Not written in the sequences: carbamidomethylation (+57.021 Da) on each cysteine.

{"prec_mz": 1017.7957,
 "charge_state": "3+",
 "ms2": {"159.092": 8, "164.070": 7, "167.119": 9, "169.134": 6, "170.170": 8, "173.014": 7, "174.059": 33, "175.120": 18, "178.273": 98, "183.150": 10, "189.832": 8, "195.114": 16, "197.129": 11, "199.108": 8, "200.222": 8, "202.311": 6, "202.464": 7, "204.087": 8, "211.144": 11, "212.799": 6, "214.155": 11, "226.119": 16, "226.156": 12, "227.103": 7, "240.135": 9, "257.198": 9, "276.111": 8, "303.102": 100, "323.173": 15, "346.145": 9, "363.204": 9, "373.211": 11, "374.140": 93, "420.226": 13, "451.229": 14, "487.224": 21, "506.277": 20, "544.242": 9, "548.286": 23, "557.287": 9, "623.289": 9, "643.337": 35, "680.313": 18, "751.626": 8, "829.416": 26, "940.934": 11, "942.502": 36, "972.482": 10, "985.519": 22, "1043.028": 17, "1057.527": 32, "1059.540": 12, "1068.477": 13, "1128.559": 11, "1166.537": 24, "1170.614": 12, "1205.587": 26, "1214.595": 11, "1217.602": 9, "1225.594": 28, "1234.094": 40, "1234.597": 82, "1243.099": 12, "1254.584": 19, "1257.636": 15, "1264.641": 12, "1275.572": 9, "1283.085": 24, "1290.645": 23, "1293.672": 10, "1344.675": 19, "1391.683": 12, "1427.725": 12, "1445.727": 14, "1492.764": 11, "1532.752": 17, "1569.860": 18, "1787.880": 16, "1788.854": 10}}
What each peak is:
Imm-W 159.092
b1 174.059
y1 175.120
b2 303.102
a3 346.145
b3 374.140
b4 487.224
y4 506.277
b5 544.242
b6-H2O 623.289
y5 643.337
b7-H2O 680.313
y6 829.416
y7 942.502
y8 1057.527
y21-H3PO4++ 1128.559
b12-H3PO4 1166.537
y9 1170.614
y23-H3PO4++ 1205.587
y24-H3PO4++ 1234.094
y24-H3PO4++ M+1 1234.597
y23++ 1254.584
y10 1257.636
y24++ 1283.085
y25-H3PO4++ 1290.645
y11 1344.675
y12-H2O 1427.725
y12 1445.727
y13 1532.752
y16 1787.880
y16 M+1 1788.854
Leading candidate: (+42.01)-MEALGPGGDRAS(+79.97)PASSTSSLDLWHLSMR (confidence 95%)
Chemical formula: C125H200N37O46PS2
Monoisotopic mass: 3050.3627 Da
Bonds covered: 17 of 27
Residues whose order the peaks leave open: P6-S12, P13-S15, L25-M27

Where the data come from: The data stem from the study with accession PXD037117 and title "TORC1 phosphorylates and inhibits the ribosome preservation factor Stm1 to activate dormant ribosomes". Species listed for the study: Saccharomyces cerevisiae and Homo sapiens. The sample: extract: phosphopeptides (Fe(III)-IMAC enrichment). Instrument of acquisition: Orbitrap Fusion Lumos.